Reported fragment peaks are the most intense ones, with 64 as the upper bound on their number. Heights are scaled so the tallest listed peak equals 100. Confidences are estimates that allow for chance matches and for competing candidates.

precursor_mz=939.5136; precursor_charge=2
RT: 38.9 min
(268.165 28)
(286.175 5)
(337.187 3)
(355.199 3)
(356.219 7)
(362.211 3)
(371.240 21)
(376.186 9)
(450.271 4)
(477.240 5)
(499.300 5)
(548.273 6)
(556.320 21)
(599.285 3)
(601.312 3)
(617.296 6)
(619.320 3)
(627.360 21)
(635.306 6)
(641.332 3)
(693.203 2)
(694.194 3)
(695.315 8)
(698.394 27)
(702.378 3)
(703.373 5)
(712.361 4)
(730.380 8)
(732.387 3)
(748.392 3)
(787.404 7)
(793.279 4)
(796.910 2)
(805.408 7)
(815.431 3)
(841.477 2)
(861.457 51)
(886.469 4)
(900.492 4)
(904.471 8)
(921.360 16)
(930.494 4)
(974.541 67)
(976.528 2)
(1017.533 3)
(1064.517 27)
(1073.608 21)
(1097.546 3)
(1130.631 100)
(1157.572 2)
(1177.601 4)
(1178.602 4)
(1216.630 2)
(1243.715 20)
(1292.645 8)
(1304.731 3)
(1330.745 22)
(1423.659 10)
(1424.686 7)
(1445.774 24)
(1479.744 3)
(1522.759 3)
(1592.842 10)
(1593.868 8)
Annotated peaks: 371.24 y_3 +PVR, 499.30 y_4 +Q, 556.32 y_5 +G, 627.36 y_6 +A, 698.39 y_7 +A, 861.46 y_8 +Y, 974.54 y_9 +L, 1073.61 y_10 +V, 1130.63 y_11 +G, 1243.72 y_12 +L, 1330.75 y_13 +S, 1445.77 y_14 +D, 1592.84 y_15 +F, 286.18 b_3 +ATL, 548.27 b_5 +FD, 635.31 b_6 +S, 748.39 b_7 +L, 805.41 b_8 +G, 904.47 b_9 +V, 268.17 b_3-H2O, 617.30 b_6-H2O, 730.38 b_7-H2O, 787.40 b_8-H2O, 886.47 b_9-H2O, 930.49 parent-H2O++, 376.19 internal LFD
ID: ATLFDSLGVLYAAGQPVR
Chance of being right: 0.99
Not ruled out: none found
Formula: C86H136N22O25; Source protein: Polyketide synthase type I (MXAN_4530, Q1D3S5); Location: 988-1005; Protein's organism: Myxococcus xanthus; Stretches of unproven order: A1-L3, P16-R18

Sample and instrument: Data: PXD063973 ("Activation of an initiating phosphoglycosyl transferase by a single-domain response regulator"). Sample from Myxococcus xanthus DK 1622. Cells grown exponentially in 1% CTT broth; whole-cell SLS lysis, trypsin digest and DIA, or biotin labelling, streptavidin pull-down and on-bead digest with DDA; nanoLC C18, Orbitrap Exploris 480, HCD. Recorded for this sample: strain: DK1622 background; material: cells. Digest: trypsin. Measured on Orbitrap Exploris 480 (HCD).